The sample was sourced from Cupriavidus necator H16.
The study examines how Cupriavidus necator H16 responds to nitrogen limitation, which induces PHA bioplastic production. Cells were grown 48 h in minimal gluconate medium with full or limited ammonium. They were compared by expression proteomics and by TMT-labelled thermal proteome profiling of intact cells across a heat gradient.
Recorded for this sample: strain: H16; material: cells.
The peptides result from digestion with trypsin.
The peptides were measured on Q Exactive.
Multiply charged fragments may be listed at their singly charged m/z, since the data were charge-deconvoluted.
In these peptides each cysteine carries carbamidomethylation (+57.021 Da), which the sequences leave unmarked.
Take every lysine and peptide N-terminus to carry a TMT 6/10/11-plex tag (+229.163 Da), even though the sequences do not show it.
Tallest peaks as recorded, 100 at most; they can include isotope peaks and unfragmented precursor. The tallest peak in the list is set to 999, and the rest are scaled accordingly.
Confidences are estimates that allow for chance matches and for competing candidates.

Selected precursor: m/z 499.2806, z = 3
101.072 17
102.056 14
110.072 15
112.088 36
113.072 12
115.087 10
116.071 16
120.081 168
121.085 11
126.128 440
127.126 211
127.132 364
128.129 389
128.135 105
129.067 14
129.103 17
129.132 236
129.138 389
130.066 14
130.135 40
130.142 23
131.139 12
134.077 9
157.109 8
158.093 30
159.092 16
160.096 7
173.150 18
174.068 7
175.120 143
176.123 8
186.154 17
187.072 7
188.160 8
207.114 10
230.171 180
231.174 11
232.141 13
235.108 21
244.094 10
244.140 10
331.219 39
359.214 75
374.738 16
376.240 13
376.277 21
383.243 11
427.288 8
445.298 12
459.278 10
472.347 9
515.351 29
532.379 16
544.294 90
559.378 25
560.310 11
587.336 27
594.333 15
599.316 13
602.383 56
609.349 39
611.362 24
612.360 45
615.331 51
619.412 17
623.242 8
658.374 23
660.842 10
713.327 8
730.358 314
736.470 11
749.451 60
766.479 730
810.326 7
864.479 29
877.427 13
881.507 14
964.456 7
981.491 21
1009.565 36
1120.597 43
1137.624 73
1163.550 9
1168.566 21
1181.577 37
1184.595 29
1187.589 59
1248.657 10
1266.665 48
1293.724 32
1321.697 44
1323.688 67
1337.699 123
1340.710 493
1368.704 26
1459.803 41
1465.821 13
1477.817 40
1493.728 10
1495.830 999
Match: EQGADFSKR
Confidence in the match: secure
Calculated mass: 1494.8196 Da
Error: +0.2 ppm
Share of listed intensity explained: 78%
Bond coverage: 8 of 8
Protein match: ABC-type transporter, periplasmic component: HAAT family (livK2, Q0K7B6)
Protein positions: 307-315
Peak identities: 101.072 [Q immonium] | 102.056 [E immonium] | 112.088 [R-NH3 immonium] | 120.081 [F immonium] | 121.085 [F immonium+i] | 126.128 [tag reporter] | 127.126 [tag reporter] | 127.132 [tag reporter] | 128.129 [tag reporter] | 128.135 [tag reporter] | 129.067 [int. GA] | 129.132 [tag reporter] | 129.138 [tag reporter] | 130.135 [tag reporter] | 130.142 [tag reporter] | 131.139 [tag reporter] | 157.109 [y1-H2O] | 158.093 [y1-NH3] | 175.120 [y1] | 176.123 [y1+i] | 187.072 [int. AD] | 207.114 [int. FS-CO] | 230.171 [tag ion] | 231.174 [tag ion+i] | 235.108 [int. FS] | 244.094 [int. GAD] | 331.219 [a1] | 359.214 [b1] | 374.738 [y4-H2O²⁺] | 427.288 [int. SK-H2O] | 445.298 [int. SK] | 459.278 [a2] | 515.351 [y2-NH3] | 532.379 [y2] | 544.294 [b3] | 560.310 [y8-H2O²⁺] | 587.336 [a4] | 602.383 [y3-NH3] | 615.331 [b4] | 619.412 [y3] | 713.327 [b5-NH3] | 730.358 [b5] | 749.451 [y4-NH3] | 766.479 [y4] | 864.479 [y5-NH3] | 877.427 [b6] | 881.507 [y5] | 964.456 [b7] | 1009.565 [y7] | 1120.597 [y8-NH3] | 1137.624 [y8] | 1495.830 [p]